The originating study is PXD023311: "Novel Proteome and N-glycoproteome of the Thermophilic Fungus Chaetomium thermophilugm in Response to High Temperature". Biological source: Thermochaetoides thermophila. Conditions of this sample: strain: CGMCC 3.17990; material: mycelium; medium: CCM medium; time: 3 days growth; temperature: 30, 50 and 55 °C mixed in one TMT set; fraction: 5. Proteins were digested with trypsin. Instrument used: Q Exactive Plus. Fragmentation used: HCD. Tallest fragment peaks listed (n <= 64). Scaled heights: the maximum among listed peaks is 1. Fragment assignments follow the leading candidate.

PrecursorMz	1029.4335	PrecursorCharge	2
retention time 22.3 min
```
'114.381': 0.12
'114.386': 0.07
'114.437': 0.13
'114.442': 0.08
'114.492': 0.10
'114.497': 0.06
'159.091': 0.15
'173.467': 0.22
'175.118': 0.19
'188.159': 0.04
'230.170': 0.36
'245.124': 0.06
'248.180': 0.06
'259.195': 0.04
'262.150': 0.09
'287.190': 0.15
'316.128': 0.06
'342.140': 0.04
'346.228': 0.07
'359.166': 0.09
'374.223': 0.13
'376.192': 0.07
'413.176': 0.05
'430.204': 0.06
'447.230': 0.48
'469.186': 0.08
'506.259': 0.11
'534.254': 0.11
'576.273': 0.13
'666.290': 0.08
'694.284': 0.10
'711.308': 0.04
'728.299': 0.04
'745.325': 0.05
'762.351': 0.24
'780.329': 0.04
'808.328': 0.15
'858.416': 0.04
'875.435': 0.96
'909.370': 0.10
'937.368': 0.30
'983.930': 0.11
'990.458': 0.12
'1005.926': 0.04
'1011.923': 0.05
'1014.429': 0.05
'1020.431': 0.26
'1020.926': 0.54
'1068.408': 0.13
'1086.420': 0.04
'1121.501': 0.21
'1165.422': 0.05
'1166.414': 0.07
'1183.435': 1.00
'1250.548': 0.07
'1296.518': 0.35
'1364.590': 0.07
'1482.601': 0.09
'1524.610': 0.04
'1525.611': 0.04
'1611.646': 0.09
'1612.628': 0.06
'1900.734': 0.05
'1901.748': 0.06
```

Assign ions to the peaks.
175.118 is y1 +R, 262.150 is y2 +S, 376.192 is y3 +N, 447.230 is y4 +A, 576.273 is y5 +E, 762.351 is y6 +W, 875.435 is y7 +I, 990.458 is y8 +D, 1121.501 is y9 +M, 1250.548 is y10 +E, 1364.590 is y11 +N, 1524.610 is y12 +C[+57.0215], 287.190 is b1 +[+229.1629]-G, 374.223 is b2 +S, 534.254 is b3 +C[+57.0215], 694.284 is b4 +C[+57.0215], 808.328 is b5 +N, 937.368 is b6 +E, 1068.408 is b7 +M, 1183.435 is b8 +D, 1296.518 is b9 +I, 1482.601 is b10 +W, 1611.646 is b11 +E, 245.124 is y2-NH3, 359.166 is y3-NH3, 430.204 is y4-NH3, 745.325 is y6-NH3, 858.416 is y7-NH3, 1165.422 is b8-H2O, 1166.414 is b8-NH3, 259.195 is a1, 346.228 is a2, 506.259 is a3, 666.290 is a4, 780.329 is a5, 909.370 is a6, 1020.431 is parent-H2O²⁺, 1020.926 is parent-NH3²⁺, 316.128 is int. WE, 159.091 is W immonium, 230.170 is tag ion, 1525.611 is y12 isotope

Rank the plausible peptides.
- [+229.1629]-GSC[+57.0215]C[+57.0215]NEMDIWEANSR [0.99]

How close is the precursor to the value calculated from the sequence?
theoretical_mz=1029.4375; error=-3.9 ppm.

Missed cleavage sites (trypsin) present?
No site was missed.